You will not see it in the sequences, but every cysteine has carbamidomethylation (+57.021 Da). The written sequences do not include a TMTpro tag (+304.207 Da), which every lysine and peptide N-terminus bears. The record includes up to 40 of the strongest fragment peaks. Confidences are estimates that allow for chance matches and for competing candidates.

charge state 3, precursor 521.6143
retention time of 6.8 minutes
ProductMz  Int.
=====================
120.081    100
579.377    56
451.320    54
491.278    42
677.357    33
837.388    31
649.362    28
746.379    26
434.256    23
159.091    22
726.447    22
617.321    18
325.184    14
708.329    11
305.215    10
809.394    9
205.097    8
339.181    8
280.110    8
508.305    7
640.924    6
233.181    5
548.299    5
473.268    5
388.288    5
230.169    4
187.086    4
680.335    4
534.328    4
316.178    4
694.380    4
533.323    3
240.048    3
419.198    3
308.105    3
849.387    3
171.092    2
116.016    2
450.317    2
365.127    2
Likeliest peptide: EGWCFGAK
Estimated probability: 99%
Modifications: only the fixed ones
Calculated monoisotopic mass: 1561.8208 Da
Bond coverage: 6 of 7
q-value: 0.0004
Taxon: Homo sapiens
Residues whose order the peaks leave open: G6-A7
Labelled peaks: 451.320 -> y1+, 579.377 -> y3+, 726.447 -> y4+, 434.256 -> b1+, 491.278 -> b2+, 677.357 -> b3+, 837.388 -> b4+, 473.268 -> b2-H2O+, 649.362 -> a3+, 809.394 -> a4+, 205.097 -> FG internal, 280.110 -> CF-CO internal, 308.105 -> CF internal, 365.127 -> CFG internal, 120.081 -> F immonium, 159.091 -> W immonium, 305.215 -> whole tag

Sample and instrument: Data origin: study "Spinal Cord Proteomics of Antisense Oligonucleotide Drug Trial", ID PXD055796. In terms of species, the sample is from Homo sapiens. Sample conditions: run type: fraction series; material: spinal cord tissue; extract: high-pH reversed-phase peptide fraction; fraction: 05. The protein sample was treated with trypsin for digestion. Acquisition: HCD on Orbitrap Astral.